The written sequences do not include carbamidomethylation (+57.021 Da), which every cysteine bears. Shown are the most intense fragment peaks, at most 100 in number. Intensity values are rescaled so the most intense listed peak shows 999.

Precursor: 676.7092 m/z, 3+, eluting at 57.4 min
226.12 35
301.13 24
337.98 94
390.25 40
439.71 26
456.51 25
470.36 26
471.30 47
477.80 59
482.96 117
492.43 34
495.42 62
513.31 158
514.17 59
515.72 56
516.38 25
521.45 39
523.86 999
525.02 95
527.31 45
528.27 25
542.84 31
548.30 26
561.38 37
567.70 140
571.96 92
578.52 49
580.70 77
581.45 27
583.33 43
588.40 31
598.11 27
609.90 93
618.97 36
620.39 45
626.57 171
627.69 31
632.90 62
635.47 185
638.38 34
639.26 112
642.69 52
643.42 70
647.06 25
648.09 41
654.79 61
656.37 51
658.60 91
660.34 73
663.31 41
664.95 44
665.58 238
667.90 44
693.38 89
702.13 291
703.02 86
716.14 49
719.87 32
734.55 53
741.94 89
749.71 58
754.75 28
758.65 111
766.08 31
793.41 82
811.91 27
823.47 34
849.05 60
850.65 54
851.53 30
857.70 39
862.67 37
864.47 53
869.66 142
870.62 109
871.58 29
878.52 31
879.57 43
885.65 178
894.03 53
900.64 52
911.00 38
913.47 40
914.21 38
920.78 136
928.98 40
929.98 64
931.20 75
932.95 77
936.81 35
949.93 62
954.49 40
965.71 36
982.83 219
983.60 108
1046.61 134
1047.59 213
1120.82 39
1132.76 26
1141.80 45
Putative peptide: AVTGAIIQDIPSQVNNFIK (prob. 99%)
Formula: C91H150N24O28; Monoisotopic mass: 2027.1051 Da; Mass error: +0.3 ppm; Share of listed intensity explained: 39%; Protein match: GDSLlike lipase/acylhydrolase domain containing protein (ACA1_384400, L8HBE9); Protein positions: 184-202; Observed mass: 2027.106 Da; Specificity: one end was not made by the enzyme
Fragment ions: b10-H2O++ = 482.96, b6 = 513.31, b6 13C = 514.17, y4 = 521.45, y9++ = 523.86, b7 = 626.57, b7 13C = 627.69, y5 = 635.47, b13-H2O++ = 639.26, y12++ = 702.13, y6 = 734.55, y13++ = 758.65, y7 = 862.67, b9 = 869.66, y17-H2O++ = 920.78, b10 = 982.83, y9 = 1046.61

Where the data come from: The material is from Acanthamoeba castellanii. Experimental condition: strain: ATCC 30010; material: extracellular vesicles from culture supernatant; medium: PYG medium (proteose peptone yeast extract glucose); extract: exosome-like vesicle protein, trypsin digest, desalted. The enzyme used for digestion was trypsin. Instrument used: LTQ Orbitrap. Fragmentation used: CID. Fragment tolerance: 0.5 m/z.